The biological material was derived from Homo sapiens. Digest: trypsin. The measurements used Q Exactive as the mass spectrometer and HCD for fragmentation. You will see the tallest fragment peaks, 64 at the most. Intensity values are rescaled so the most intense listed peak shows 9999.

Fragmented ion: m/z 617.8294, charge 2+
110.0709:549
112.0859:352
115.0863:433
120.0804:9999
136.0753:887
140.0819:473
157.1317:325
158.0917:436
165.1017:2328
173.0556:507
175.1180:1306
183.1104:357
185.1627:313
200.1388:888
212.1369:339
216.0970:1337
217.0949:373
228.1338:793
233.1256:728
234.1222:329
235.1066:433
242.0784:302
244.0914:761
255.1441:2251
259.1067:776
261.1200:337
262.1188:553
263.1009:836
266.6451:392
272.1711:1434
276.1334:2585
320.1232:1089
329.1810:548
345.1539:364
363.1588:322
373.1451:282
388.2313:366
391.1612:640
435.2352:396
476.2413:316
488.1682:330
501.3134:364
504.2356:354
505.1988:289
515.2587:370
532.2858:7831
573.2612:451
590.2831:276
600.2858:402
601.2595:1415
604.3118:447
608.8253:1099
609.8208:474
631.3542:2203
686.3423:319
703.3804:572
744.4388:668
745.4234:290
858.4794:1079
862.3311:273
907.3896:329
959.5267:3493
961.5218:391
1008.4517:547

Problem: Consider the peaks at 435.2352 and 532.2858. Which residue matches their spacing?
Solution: The interval measures 97.0506 and matches proline (P), residue mass 97.0528.

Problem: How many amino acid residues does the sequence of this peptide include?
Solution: A total of 10 residues.

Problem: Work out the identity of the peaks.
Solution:
* 175.1180 = y(1) +R
* 272.1711 = y(2) +P
* 435.2352 = y(3) +Y
* 532.2858 = y(4) +P
* 631.3542 = y(5) +V
* 744.4388 = y(6) +L
* 858.4794 = y(7) +N
* 959.5267 = y(8) +T
* 276.1334 = b(2) +FQ
* 604.3118 = b(5) +TNL
* 703.3804 = b(6) +V
* 158.0917 = y(1)-NH3
* 255.1441 = y(2)-NH3
* 515.2587 = y(4)-NH3
* 259.1067 = b(2)-NH3
* 686.3423 = b(6)-NH3
* 608.8253 = parent-H2O(2+)
* 200.1388 = internal-NL-CO
* 216.0970 = internal-TN
* 228.1338 = internal-NL
* 329.1810 = internal-TNL
* 112.0859 = Imm-R-NH3
* 120.0804 = Imm-F
* 136.0753 = Imm-Y

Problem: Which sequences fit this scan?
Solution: FQTNLVPYPR
How sure: very strong

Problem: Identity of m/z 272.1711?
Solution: The signal at m/z 272.1711 is annotated y(2): the last 2 residues (PR), charge 1+.